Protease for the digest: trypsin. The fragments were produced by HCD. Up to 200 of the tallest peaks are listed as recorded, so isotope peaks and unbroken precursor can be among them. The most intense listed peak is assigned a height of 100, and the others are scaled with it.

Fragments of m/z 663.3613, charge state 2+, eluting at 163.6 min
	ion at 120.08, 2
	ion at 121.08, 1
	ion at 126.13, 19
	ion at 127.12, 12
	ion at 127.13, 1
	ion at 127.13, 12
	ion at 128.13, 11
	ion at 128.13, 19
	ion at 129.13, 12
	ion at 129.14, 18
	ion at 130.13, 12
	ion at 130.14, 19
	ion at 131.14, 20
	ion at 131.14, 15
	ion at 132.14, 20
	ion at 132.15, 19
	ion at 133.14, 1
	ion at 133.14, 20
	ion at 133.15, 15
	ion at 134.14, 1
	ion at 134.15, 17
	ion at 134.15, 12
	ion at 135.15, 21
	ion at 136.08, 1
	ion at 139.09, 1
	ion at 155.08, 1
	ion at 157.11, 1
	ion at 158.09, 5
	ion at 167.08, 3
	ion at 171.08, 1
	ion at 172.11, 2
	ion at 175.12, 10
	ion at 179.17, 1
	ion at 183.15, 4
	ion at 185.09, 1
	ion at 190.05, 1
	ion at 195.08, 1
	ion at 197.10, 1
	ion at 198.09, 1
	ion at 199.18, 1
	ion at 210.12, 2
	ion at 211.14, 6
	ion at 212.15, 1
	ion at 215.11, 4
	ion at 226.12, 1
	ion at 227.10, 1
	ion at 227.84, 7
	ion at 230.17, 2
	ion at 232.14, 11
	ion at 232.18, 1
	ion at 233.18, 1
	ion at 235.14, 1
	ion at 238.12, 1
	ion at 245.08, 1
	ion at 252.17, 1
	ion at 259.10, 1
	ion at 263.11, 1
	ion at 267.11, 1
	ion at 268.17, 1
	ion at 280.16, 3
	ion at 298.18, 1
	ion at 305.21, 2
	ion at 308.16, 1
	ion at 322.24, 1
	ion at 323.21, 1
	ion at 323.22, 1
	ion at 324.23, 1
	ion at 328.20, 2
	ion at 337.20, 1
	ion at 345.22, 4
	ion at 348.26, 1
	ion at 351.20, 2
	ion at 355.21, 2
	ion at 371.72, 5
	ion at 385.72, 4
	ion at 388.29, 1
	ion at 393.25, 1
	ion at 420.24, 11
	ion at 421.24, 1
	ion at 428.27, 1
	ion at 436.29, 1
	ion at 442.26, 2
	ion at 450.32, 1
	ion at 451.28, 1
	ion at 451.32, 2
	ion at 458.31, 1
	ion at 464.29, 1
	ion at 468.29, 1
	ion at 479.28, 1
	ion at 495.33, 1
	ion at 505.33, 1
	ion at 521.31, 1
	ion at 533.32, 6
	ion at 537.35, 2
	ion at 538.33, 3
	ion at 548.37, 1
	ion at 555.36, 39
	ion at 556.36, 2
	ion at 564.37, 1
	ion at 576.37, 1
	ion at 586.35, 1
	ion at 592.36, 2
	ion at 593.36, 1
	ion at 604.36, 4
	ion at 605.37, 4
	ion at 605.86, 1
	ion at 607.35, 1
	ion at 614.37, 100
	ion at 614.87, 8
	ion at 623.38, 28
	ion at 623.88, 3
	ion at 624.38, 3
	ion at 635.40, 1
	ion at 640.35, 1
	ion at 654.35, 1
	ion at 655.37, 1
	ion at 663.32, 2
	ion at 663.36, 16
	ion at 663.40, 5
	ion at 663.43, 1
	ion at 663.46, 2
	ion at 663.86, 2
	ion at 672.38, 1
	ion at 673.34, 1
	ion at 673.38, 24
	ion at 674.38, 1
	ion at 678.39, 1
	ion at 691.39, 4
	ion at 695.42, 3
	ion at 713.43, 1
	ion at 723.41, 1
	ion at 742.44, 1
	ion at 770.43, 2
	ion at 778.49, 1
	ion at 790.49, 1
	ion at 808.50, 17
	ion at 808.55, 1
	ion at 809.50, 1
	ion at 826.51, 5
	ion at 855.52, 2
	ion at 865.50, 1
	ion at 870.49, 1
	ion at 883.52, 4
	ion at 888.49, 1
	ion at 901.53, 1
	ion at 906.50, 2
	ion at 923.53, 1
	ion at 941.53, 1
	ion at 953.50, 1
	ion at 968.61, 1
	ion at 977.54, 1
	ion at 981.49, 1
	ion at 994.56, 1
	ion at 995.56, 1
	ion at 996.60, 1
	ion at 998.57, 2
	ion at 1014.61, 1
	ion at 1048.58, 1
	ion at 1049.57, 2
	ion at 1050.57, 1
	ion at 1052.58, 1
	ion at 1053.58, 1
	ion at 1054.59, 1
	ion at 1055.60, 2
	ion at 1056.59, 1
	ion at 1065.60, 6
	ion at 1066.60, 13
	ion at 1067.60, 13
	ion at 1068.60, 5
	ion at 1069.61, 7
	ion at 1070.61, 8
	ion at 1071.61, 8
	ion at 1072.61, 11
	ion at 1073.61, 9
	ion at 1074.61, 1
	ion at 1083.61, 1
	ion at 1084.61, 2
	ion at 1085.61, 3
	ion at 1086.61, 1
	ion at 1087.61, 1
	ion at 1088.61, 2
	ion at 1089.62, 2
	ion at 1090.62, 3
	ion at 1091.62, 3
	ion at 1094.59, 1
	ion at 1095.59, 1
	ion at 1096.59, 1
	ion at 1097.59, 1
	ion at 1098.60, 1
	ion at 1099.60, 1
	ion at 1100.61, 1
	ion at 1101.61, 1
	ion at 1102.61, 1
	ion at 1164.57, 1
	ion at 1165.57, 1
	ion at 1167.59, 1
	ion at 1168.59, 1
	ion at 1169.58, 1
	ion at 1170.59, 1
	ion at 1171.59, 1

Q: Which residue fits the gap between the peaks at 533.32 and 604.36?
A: The residue mass of alanine (A) is 71.04, which matches the gap of 71.04.

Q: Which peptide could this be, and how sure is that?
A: [TMTpro]-DLAS[Phospho]PLIGR
Probability correct: 0.99

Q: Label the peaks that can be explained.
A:
  614.37 precursor-H3PO4++
  555.36 y5
  673.38 b4-H3PO4
  135.15 reporter
  133.14 reporter
  132.14 reporter
  131.14 reporter
  130.14 reporter
  132.15 reporter
  128.13 reporter
  126.13 reporter
  129.14 reporter
  134.15 reporter
  808.50 y8-H3PO4
  663.36 precursor++
  131.14 reporter
  133.15 reporter
  129.13 reporter
  130.13 reporter
  134.15 reporter
  127.13 reporter
  127.12 reporter
  420.24 b1
  128.13 reporter
  232.14 y2
  175.12 y1
  614.87 precursor-H3PO4++ isotope
  533.32 b2
  211.14 int(PL)
  158.09 y1-NH3
  883.52 b6-H3PO4
  345.22 y3
  215.11 y2-NH3
  604.36 b3
  183.15 int(PL-CO)
  695.42 y7-H3PO4
  538.33 y5-NH3
  770.43 b5-H3PO4
  328.20 y3-NH3
  556.36 y5 isotope
  305.21 whole tag
  809.50 y8-H3PO4 isotope
  996.60 b7-H3PO4
  505.33 a2
  324.23 int(PLI)
  157.11 y1-H2O
  674.38 b4-H3PO4 isotope
  981.49 b6
  654.35 precursor-H2O++
  576.37 a3
  127.13 reporter
  458.31 y4
  212.15 int(PL) isotope
  953.50 a6
  421.24 b1 isotope
  586.35 b3-H2O
  133.14 reporter
  134.14 reporter

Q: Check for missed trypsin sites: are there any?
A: Count: 0.

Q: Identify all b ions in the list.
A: b1, b2, b3 and b6.

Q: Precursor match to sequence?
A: By calculation the m/z is 663.3611, which means an error of +0.3 ppm.

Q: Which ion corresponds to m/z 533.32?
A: At m/z 533.32: b2, corresponding to the first 2 residues (DL), charge 1+.